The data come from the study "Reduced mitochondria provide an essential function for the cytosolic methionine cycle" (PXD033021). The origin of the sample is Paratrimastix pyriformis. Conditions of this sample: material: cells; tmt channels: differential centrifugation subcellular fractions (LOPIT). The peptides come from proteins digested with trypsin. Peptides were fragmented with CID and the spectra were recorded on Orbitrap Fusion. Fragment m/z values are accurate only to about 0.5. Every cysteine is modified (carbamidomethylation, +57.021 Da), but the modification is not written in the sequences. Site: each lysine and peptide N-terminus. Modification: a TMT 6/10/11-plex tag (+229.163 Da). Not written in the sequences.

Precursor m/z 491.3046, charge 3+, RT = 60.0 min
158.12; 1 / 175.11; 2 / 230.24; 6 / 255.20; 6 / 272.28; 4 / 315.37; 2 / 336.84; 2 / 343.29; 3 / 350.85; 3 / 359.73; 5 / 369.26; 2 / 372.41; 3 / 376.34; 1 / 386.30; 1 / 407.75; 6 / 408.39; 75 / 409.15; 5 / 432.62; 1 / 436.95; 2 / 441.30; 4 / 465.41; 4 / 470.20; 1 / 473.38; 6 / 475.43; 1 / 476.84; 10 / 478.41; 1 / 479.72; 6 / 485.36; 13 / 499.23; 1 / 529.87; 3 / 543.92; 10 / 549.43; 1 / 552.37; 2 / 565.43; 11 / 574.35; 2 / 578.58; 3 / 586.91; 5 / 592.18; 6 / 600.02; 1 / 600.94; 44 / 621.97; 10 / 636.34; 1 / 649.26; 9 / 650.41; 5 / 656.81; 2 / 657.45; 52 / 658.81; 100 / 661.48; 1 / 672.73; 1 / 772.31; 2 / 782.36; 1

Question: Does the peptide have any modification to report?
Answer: Modifications to report: none.

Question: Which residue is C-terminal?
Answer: Residue: arginine (R).

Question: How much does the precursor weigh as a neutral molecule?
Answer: 1470.892 Da [(m/z − 1.00728) × 3].

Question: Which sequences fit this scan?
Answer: IKDGTLNPR (very strong)

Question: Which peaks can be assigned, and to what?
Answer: y1 at 175.11, y2 at 272.28, y6 at 657.45, y8(2+) at 565.43, b1 at 343.29, b2(2+) at 350.85, b3(2+) at 408.39, b4(2+) at 436.95, b6(2+) at 543.92, b7(2+) at 600.94, b8(2+) at 649.26, y2-NH3 at 255.20, precursor-H2O(3+) at 485.36